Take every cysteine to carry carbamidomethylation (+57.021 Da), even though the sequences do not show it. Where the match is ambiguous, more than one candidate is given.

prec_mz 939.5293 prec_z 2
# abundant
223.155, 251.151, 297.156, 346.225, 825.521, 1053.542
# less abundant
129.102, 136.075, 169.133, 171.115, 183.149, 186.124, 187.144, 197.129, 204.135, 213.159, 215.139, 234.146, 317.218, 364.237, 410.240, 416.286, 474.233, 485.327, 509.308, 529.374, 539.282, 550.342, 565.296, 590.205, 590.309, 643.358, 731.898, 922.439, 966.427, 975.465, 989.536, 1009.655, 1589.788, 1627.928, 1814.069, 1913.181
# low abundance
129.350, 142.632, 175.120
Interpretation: HILM[Oxidation]DSGVALPAQIVLGK
Match probability: 90%
Modifications: oxidation on M4
Elemental formula: C84H144N22O24S
Precursor error: -0.2 ppm
Share of listed intensity explained: 63%
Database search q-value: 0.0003
Source protein: Peptidase families S8 and S53, subtilisin, kexin, sedolisin (Fjoh_1190, A5FKP7)
Protein positions: 489-506
Marked peaks: 1053.542: b10, 825.521: y8, 223.155: a2, 346.225: b3-H2O, 251.151: b2, 297.156: internal PAQ, 204.135: y2, 129.102: y1-H2O, 317.218: y3, 213.159: internal IV, 1627.928: y16, 410.240: internal LPAQ, 731.898: b14++, 1009.655: y10, 186.124: y2-H2O, 416.286: y4, 922.439: b9-H2O, 509.308: internal PAQIV, 364.237: b3, 529.374: y5, 171.115: internal VA

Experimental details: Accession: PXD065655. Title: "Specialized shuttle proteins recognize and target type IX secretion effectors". This one is from Flavobacterium johnsoniae. The sample: strain: CJ1827 (streptomycin-resistant derivative of ATCC 17061); material: cell lysate; medium: Casitone Yeast Extract (CYE); extract: anti-GFP co-immunoprecipitation after DSSO cross-linking. Peptides were produced with trypsin as the protease. Spectrometer: Q Exactive Plus. Peaks come from MaxQuant's processed lists, in which most multiply charged fragments are given as 1+.